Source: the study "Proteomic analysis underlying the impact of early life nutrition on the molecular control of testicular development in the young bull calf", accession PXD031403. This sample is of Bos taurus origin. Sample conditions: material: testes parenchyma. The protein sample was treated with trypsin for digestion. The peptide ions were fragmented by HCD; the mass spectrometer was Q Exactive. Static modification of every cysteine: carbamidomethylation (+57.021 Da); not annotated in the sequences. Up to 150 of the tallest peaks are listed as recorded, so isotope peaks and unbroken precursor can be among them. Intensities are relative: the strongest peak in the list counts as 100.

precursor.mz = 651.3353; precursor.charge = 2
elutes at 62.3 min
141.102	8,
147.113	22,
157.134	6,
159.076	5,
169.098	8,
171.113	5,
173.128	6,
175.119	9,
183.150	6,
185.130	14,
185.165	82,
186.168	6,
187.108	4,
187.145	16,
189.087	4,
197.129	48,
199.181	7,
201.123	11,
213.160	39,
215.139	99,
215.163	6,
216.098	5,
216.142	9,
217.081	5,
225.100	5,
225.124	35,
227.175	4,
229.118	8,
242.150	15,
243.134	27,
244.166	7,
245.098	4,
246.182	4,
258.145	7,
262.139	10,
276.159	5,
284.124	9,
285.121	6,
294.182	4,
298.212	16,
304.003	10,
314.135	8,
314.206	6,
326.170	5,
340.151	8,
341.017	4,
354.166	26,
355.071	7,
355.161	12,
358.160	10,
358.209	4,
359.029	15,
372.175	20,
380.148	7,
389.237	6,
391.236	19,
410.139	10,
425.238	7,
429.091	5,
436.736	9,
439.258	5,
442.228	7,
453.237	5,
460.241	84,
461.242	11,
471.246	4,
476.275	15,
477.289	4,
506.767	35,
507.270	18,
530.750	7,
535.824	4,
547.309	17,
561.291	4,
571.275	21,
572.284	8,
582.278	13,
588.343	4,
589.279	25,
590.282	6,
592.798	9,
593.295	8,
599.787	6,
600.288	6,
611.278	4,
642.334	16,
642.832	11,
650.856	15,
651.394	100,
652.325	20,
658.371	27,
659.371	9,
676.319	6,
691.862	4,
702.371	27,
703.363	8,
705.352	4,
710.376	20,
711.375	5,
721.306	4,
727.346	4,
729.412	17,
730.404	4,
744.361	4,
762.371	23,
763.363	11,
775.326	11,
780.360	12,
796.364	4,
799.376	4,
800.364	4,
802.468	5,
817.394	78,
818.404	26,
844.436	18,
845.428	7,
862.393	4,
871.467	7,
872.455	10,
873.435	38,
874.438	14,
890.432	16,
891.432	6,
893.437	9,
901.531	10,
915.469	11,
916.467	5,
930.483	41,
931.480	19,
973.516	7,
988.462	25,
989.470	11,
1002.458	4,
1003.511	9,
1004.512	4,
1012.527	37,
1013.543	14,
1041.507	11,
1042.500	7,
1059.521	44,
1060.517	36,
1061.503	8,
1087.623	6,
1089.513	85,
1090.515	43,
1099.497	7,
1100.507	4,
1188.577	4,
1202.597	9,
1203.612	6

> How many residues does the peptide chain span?
Residues: 11.

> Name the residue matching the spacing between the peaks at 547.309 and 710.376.
The separation is 163.067, consistent with tyrosine (Y) at residue mass 163.063.

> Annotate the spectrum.
y1 at 147.113 | a2 at 185.165 | a2 iso1 at 186.168 | b2 at 213.160 | y2-H2O at 258.145 | y2 at 276.159 | b3 at 314.206 | int. TDY at 380.148 | y3 at 389.237 | y4 at 476.275 | y5 at 547.309 | y10-H2O 2+ at 592.798 | y10-H2O 2+ iso1 at 593.295 | precursor-H2O 2+ at 642.334 | precursor-H2O 2+ iso1 at 642.832 | y6 at 710.376 | y6 iso1 at 711.375 | y7 at 873.435 | y7 iso1 at 874.438 | y8 at 988.462 | y8 iso1 at 989.470 | y9 at 1089.513 | y9 iso1 at 1090.515 | y10 at 1202.597

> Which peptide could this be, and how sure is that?
VLTDYYASLEK
Match probability: 0.99
Other possibilities: none found
Likely also present: EIEIDIEPTDK, 2+, precursor 651.33. Ions: b2 at 243.134 | y2 at 262.139 | b3 at 372.175 | y4 at 460.241 | b5 at 600.288 | y6 at 702.371 | y7 at 817.394 | y8 at 930.483 | y9 at 1059.521